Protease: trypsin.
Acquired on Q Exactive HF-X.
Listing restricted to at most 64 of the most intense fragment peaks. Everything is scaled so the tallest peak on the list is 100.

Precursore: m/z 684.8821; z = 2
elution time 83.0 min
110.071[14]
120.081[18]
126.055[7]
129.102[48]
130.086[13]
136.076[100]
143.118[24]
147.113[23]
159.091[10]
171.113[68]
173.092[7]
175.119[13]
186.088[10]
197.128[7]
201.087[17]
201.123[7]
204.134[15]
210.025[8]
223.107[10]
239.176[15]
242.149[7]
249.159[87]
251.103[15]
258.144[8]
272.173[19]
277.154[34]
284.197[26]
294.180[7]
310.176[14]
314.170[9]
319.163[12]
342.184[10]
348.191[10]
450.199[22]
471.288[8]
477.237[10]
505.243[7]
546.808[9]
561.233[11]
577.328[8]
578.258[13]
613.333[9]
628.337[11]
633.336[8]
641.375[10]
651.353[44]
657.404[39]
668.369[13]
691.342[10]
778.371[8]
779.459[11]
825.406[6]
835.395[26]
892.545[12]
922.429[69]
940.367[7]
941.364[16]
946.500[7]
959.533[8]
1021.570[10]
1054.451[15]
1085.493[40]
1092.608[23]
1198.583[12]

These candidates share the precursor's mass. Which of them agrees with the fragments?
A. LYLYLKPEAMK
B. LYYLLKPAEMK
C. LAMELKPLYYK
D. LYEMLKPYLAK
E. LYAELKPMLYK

Select E (LYAELKPMLYK). b and y ions matched to peaks: 5 for A, 5 for B, 3 for C, 5 for D and 13 for E.

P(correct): 0.99
Fragment assignments:
147.11  y1+
310.18  y2+
651.35  y5+
779.46  y6+
892.55  y7+
1021.57  y8+
1092.61  y9+
546.81  y9++
628.34  y10++
277.15  b2+
348.19  b3+
477.24  b4+
946.50  b8+
129.10  y1-H2O+
130.09  y1-NH3+
249.16  a2+
314.17  int AEL
342.18  int PML
136.08  Y immonium